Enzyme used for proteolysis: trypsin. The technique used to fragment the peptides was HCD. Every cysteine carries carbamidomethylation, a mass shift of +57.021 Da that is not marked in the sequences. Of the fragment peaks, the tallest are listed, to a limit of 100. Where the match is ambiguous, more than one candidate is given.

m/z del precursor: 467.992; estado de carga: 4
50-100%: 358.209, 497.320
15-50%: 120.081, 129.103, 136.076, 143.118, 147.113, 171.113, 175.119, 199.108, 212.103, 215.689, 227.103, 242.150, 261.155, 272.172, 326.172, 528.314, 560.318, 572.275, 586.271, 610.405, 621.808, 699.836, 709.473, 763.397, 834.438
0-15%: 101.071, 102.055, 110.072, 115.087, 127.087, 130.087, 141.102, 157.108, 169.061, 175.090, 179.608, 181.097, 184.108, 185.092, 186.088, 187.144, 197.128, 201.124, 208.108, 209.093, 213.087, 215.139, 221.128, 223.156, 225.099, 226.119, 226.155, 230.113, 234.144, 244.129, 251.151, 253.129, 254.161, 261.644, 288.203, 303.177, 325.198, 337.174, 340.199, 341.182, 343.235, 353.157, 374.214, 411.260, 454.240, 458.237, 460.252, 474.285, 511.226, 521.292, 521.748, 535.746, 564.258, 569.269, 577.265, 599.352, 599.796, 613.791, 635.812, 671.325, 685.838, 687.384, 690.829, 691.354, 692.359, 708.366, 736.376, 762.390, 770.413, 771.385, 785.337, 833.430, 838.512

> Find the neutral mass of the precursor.
Neutral mass = 4 × (m/z − 1.00728) = 1867.939 Da.

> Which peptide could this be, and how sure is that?
RPAEDTDRETVAGIPNK (prob. 99%)

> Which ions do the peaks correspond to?
y(1) = 147.113; y(2) = 261.155; y(3) = 358.209; y(3) 2+ = 179.608; y(5) = 528.314; y(6) = 599.352; y(13) 2+ = 708.366; b(2) = 254.161; b(3) = 325.198; b(4) = 454.240; b(5) = 569.269; b(7) = 785.337; b(9) 2+ = 535.746; b(10) 2+ = 586.271; b(11) 2+ = 635.812; b(12) 2+ = 671.325; b(13) 2+ = 699.836; y(1)-H2O = 129.103; y(1)-NH3 = 130.087; y(2)-NH3 = 244.129; y(3)-H2O = 340.199; y(3)-NH3 = 341.182; b(10)-H2O 2+ = 577.265; b(13)-H2O 2+ = 690.829; immonium E = 102.055
Probable second peptide in the scan: VAAMSVAQR [z=2] - b(2) = 171.113; y(1) = 175.119; b(3) = 242.150; y(2) = 303.177; y(3) = 374.214; y(5) = 560.318; y(6) = 691.354; y(7) = 762.390; y(8) = 833.430